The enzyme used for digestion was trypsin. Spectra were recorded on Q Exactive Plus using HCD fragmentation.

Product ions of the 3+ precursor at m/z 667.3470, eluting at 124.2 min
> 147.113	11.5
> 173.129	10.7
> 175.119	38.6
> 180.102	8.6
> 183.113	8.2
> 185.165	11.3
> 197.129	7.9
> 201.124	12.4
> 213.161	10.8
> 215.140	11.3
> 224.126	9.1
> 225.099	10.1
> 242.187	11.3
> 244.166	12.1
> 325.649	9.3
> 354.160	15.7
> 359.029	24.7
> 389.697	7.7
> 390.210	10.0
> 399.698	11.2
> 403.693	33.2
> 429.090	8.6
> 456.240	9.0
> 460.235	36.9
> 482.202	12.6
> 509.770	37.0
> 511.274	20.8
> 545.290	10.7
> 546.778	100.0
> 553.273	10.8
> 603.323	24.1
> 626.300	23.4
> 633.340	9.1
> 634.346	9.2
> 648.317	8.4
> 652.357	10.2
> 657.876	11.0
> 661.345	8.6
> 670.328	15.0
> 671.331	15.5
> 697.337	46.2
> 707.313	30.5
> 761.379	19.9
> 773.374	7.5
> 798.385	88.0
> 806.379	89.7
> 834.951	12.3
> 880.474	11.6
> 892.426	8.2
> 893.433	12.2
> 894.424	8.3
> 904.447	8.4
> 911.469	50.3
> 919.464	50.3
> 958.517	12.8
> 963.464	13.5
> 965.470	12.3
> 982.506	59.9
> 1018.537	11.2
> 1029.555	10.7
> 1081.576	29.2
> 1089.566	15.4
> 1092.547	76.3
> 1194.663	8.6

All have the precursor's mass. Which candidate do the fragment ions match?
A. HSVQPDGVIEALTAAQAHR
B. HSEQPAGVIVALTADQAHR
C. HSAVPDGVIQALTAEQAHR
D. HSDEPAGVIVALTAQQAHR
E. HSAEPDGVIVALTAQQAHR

B, namely HSEQPAGVIVALTADQAHR.

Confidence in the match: 0.99
Fragment matches:
b8 806.379
y7 798.385
y9 982.506
y8 911.469
b9 919.464
y6 697.337
y1 175.119
b10²⁺ 509.770
b9²⁺ 460.235
b8²⁺ 403.693
b7 707.313
y10 1081.576
y5 626.300
y4 511.274
b7²⁺ 354.160
b11 1089.566
b4 482.202
int(VI-CO) 185.165
int(LT) 215.140
y7²⁺ 399.698
b10 1018.537
int(VI) 213.161
b11²⁺ 545.290
b13²⁺ 652.357
b2 225.099
b6²⁺ 325.649
y8²⁺ 456.240
y11 1194.663
parent-H2O³⁺ 661.345
int(LT-H2O) 197.129